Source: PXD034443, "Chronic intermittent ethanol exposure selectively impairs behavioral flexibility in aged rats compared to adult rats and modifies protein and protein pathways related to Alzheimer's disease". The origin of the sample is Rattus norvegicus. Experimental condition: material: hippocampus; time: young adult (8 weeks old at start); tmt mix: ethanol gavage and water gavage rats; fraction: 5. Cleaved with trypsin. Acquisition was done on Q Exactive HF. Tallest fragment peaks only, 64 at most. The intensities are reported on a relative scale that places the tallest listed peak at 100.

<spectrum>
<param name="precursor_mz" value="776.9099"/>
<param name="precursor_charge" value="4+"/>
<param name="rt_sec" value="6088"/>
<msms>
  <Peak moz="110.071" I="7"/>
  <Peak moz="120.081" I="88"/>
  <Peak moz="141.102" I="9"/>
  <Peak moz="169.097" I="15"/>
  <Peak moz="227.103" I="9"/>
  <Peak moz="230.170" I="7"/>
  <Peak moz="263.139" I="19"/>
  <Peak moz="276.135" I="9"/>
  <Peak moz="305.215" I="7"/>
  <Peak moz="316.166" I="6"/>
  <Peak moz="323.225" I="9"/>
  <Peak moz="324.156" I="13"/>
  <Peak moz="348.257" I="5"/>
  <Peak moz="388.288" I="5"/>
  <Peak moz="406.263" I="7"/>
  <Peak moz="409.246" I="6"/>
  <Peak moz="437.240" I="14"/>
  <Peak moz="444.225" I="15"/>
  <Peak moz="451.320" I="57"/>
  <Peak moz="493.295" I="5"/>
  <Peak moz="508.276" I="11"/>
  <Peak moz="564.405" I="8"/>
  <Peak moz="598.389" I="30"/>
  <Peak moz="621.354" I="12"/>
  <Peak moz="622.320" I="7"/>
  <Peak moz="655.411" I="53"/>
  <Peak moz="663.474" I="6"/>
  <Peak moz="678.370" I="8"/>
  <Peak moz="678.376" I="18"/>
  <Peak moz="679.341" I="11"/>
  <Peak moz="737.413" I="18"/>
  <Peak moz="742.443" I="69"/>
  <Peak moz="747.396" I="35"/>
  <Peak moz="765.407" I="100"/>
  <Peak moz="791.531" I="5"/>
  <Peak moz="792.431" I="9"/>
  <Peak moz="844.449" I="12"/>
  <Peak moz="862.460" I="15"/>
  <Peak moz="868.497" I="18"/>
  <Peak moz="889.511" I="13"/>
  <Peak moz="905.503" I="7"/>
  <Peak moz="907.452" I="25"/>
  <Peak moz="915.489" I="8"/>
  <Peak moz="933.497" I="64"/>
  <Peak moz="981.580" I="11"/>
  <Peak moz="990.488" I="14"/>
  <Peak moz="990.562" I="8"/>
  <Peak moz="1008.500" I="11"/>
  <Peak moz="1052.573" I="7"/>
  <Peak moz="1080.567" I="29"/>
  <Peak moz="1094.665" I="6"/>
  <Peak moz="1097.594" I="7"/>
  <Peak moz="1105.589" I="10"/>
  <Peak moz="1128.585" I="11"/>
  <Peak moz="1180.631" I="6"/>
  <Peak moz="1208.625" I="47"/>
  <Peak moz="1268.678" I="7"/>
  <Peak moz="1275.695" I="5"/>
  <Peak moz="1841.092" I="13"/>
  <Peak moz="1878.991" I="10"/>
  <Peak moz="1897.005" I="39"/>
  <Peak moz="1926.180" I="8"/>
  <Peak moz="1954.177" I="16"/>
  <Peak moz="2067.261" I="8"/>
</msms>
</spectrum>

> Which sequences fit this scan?
* [TMTpro]-TSQGSPAFQPPEIANGLDTFSGFK[TMTpro] | confident

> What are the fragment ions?
120.081 -> F immonium | 141.102 -> int(PA-28) | 169.097 -> int(PA) | 227.103 -> int(PE) | 276.135 -> int(FQ) | 305.215 -> cleaved tag | 316.166 -> int(PAF) | 324.156 -> int(PPE) | 406.263 -> b1 | 437.240 -> int(PPEI) | 444.225 -> int(PAFQ) | 451.320 -> y1 | 493.295 -> b2 | 508.276 -> int(PPEIA) | 598.389 -> y2 | 621.354 -> b3 | 622.320 -> int(PPEIAN) | 655.411 -> y3 | 678.376 -> b4 | 737.413 -> a5 | 742.443 -> y4 | 747.396 -> b5-18 | 765.407 -> b5 | 844.449 -> b6-18 | 862.460 -> b6 | 889.511 -> y5 | 905.503 -> a7 | 915.489 -> b7-18 | 933.497 -> b7 | 990.562 -> y6 | 1052.573 -> a8 | 1080.567 -> b8 | 1105.589 -> y7 | 1180.631 -> a9 | 1208.625 -> b9 | 1275.695 -> y9 | 1878.991 -> y15-18 | 1897.005 -> y15

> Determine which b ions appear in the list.
b1, b2, b3, b4, b5, b6, b7, b8 and b9.

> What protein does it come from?
Serine/threonine-protein kinase STK11 (Stk11, D4AE59), residues 212 to 235.

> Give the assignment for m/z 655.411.
The m/z 655.411 peak is y3, meaning the last 3 residues (GFK), charge 1+.